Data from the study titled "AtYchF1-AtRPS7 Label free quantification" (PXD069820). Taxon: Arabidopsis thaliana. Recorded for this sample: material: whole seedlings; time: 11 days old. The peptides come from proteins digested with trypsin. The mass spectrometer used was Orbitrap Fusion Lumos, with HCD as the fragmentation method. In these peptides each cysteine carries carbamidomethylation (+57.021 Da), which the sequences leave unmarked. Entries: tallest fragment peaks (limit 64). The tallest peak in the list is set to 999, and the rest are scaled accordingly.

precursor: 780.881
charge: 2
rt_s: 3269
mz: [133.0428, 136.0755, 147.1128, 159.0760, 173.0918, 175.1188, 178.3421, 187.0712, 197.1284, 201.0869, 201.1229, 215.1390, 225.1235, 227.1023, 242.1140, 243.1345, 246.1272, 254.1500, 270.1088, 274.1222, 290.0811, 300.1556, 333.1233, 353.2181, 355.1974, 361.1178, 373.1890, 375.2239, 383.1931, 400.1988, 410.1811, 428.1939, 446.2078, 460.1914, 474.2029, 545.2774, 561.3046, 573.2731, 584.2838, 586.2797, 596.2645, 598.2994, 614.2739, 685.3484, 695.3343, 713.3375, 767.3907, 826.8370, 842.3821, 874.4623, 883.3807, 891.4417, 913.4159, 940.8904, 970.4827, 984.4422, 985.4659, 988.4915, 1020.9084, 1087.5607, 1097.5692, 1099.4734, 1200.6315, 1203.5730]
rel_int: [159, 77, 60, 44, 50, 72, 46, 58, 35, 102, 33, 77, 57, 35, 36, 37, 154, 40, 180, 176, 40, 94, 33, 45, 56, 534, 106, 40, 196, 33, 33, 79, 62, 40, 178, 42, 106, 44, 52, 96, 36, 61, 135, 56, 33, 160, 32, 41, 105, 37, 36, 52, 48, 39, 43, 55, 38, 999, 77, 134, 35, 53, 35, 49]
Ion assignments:
mz,ion
133.0428,immonium C(cam)
147.1128,y1
173.0918,a2
197.1284,int(VP)
201.0869,b2
242.1140,int(PGS)
246.1272,int(CL-28)
254.1500,int(VPG)
274.1222,int(CL)
290.0811,int(EC)
333.1233,a3
361.1178,b3
373.1890,int(CLV)
375.2239,y3
428.1939,int(PGSW)
446.2078,a4
474.2029,b4
545.2774,a5
561.3046,y4
573.2731,b5
614.2739,int(PGSWW)
713.3375,int(PGSWWV)
891.4417,y7
970.4827,y8-18
988.4915,y8
1087.5607,y9
1200.6315,y10
Putative peptide: AECLVPGSWWVEK [very high]
PTMs: only the fixed ones
Theoretical neutral mass: 1559.7443 Da
Intensity explained: 62%
Bonds covered: 8 of 12
Observed mass: 1559.747 Da
Order not shown by the fragments: A1-E2, G7-W9, V11-E12